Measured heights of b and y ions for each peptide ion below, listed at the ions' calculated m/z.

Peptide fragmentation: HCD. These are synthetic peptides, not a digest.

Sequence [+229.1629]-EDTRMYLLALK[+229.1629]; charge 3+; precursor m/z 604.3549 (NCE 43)
359.213 250 b1
366.198 240 b4^2
376.276 739 y1
431.718 50 b5^2
474.240 999 b2
475.318 10 y6^2
489.360 430 y2
513.250 110 b6^2
560.397 539 y3
569.792 140 b7^2
575.287 70 b3
618.889 20 y8^2
626.334 160 b8^2
661.852 130 b9^2
669.412 470 y9^2
673.481 300 y4
718.394 40 b10^2
726.926 40 y10^2
731.389 20 b4
786.565 90 y5
949.628 40 y6
1080.669 30 y7
1138.576 30 b7
1251.661 20 b8
1322.698 20 b9

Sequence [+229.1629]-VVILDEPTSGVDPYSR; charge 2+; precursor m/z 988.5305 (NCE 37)
175.119 70 y1
262.151 20 y2
329.239 280 b1
428.307 290 b2
522.267 999 y4
541.391 180 b3
654.475 60 b4
769.502 170 b5
898.545 80 b6
1078.516 60 y10
1207.559 50 y11
1322.586 20 y12
1435.670 20 y13
1454.794 20 b12
1548.754 10 y14
1647.822 10 y15

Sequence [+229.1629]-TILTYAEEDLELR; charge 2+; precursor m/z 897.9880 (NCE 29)
175.119 320 y1
288.203 719 y2
331.218 460 b1
417.246 50 y3
444.302 529 b2
530.330 999 y4
557.386 480 b3
645.357 160 y5
658.434 330 b4
774.399 190 y6
821.497 260 b5
892.534 260 b6
903.442 120 y7
974.479 240 y8
1021.577 250 b7
1137.542 270 y9
1150.619 170 b8
1238.590 460 y10
1265.646 719 b9
1351.674 450 y11
1378.730 120 b10
1464.758 330 y12
1507.773 400 b11
1620.857 110 b12

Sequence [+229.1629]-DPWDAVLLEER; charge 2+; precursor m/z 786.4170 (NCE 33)
175.119 220 y1
304.162 310 y2
345.197 859 b1
433.204 20 y3
442.250 20 b2
546.288 10 y4
614.322 20 y10^2
628.329 20 b3
659.372 70 y5
743.356 360 b4
758.441 20 y6
814.393 170 b5
829.478 480 y7
913.462 220 b6
944.505 100 y8
1026.546 150 b7
1130.584 40 y9
1139.630 70 b8
1227.637 999 y10
1268.672 110 b9
1397.715 60 b10

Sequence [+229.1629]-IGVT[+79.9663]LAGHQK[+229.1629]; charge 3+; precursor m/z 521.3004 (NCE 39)
252.671 10 y2^2
321.200 450 y3^2
343.254 150 b1
349.711 190 y4^2
376.276 749 y1
385.230 70 y5^2
400.276 200 b2
441.772 20 y6^2
499.344 190 b3
504.334 999 y2
641.393 110 y3
698.415 160 y4
769.452 100 y5

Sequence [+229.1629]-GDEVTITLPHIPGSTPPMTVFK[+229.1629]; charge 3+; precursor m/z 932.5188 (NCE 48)
287.192 50 b1
376.276 290 y1
402.219 410 b2
523.344 340 y2
524.807 30 y7^2
531.261 769 b3
622.413 130 y3
630.330 889 b4
647.357 10 y10^2
723.460 130 y4
731.377 999 b5
844.461 340 b6
854.501 40 y5
874.475 20 b15^2
945.509 350 b7
951.553 80 y6
1048.606 80 y7
1058.593 80 b8

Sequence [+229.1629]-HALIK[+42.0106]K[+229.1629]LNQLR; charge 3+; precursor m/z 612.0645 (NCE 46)
175.119 939 y1
184.118 100 b1^2
219.637 40 b2^2
276.179 70 b3^2
288.203 140 y2
367.229 919 b1
416.262 100 y3
438.266 999 b2
530.305 140 y4
551.350 709 b3
596.403 120 b6^2
643.389 260 y5
664.434 260 b4
709.966 80 b8^2
734.482 70 y10^2
834.540 120 b5
1000.646 110 y6
1170.752 100 y7
1283.836 70 y8
1467.957 60 y10